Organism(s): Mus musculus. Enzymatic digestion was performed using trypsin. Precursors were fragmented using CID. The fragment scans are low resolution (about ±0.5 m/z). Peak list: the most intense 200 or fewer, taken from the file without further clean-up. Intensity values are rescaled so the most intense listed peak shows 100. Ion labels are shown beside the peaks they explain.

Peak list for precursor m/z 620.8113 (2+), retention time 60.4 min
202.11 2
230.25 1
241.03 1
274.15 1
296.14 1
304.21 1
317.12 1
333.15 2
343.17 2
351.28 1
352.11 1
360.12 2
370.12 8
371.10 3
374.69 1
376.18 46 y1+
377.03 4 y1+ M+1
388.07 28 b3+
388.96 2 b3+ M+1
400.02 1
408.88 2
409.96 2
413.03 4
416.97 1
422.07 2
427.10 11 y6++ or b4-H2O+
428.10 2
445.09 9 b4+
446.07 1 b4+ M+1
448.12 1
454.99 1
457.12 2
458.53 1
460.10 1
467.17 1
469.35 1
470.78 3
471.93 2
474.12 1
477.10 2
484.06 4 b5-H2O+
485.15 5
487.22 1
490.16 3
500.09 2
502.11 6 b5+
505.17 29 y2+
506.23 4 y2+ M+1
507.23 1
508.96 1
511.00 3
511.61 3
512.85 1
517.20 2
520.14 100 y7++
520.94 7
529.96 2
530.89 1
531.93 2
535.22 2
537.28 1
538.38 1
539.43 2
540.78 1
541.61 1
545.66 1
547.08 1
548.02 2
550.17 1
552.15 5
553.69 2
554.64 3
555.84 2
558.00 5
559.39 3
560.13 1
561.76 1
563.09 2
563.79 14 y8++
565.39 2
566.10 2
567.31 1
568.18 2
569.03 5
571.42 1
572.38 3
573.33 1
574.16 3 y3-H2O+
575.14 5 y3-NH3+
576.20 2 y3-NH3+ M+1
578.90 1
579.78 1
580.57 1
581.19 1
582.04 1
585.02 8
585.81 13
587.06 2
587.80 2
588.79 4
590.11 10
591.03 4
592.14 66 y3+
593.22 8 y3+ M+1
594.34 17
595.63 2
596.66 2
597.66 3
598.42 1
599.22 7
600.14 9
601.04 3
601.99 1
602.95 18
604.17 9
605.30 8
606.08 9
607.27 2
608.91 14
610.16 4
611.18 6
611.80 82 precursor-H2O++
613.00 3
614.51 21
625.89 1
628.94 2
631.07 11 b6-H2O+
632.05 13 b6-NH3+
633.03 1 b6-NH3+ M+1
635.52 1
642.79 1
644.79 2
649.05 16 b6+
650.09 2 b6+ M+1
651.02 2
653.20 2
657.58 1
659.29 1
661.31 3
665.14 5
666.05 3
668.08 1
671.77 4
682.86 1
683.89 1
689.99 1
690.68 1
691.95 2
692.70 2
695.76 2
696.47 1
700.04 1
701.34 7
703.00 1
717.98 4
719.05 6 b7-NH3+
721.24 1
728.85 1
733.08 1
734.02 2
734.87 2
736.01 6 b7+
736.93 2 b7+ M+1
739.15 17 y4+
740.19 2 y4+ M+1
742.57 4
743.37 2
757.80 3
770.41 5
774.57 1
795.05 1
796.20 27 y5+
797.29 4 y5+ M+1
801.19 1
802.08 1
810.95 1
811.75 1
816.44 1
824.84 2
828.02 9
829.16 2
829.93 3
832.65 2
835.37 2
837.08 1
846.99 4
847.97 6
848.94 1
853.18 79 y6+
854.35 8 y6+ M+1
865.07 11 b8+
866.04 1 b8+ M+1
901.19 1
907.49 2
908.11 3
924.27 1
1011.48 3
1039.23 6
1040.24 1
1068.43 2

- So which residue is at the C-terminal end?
  Lysine, written K.

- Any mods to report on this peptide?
  Yes. Reportable: a TMT 6/10/11-plex tag on K9.

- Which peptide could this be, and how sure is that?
  NSWGGFSEK(+229.16) [99%]